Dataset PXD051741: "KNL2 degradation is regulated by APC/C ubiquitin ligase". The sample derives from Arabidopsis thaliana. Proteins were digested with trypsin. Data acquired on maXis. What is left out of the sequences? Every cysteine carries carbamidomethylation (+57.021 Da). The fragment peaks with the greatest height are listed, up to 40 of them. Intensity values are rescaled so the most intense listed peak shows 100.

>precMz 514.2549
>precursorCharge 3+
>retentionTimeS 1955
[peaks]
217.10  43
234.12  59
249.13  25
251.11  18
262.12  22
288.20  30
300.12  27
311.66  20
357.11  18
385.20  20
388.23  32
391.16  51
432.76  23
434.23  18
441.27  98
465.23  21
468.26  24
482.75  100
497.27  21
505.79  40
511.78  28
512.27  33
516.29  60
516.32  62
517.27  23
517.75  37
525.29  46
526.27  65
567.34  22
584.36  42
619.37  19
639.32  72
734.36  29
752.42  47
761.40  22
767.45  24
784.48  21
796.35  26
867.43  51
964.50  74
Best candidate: NFEVSPDINHVNR (99%)
Mods: none
Molecular formula: C66H101N21O22
Calculated monoisotopic mass: 1539.7430 Da
Explained intensity: 48%
Observed mass: 1539.743 Da
Fragment ions: y8²⁺ (482.75), y8 (964.50), y5 (639.32), y9²⁺ (526.27), a2 (234.12), y7 (867.43), b3 (391.16), y6 (752.42), y4 (525.29), y9-NH3²⁺ (517.75), y3 (388.23), internal SPD (300.12), b2 (262.12), y5-NH3²⁺ (311.66), y7²⁺ (434.23)